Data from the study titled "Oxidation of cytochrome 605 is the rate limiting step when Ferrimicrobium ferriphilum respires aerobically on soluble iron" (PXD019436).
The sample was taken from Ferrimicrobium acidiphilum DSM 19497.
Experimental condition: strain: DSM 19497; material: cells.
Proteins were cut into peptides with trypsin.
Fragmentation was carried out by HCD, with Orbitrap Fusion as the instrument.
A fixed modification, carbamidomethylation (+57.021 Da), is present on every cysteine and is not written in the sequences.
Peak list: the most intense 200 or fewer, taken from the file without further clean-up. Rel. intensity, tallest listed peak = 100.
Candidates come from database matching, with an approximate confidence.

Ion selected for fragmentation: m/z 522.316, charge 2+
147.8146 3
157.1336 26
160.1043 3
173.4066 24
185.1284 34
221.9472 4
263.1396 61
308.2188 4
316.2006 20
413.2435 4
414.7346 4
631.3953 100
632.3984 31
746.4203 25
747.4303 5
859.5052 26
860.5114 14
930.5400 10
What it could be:
1. LALDPFVLR	secure
Modifications: none; Formula: C50H82N12O12; Calculated monoisotopic mass: 1042.6175 Da; Matched intensity: 74%; Backbone bonds with an ion: 4 of 8; Source protein: Glycosyltransferase RgtA/B/C/D-like domain-containing protein (FEAC_15060, A0A0D8FUW1); Taxon: Ferrimicrobium acidiphilum; Residues the ladder does not order: P5-R9
Fragment matches: y5 = 631.3953 | b2 = 185.1284 | y5 iso1 = 632.3984 | a2 = 157.1336 | y7 = 859.5052 | y6 = 746.4203 | y5^2+ = 316.2006 | y7 iso1 = 860.5114 | y8 = 930.5400 | y6 iso1 = 747.4303 | b4 = 413.2435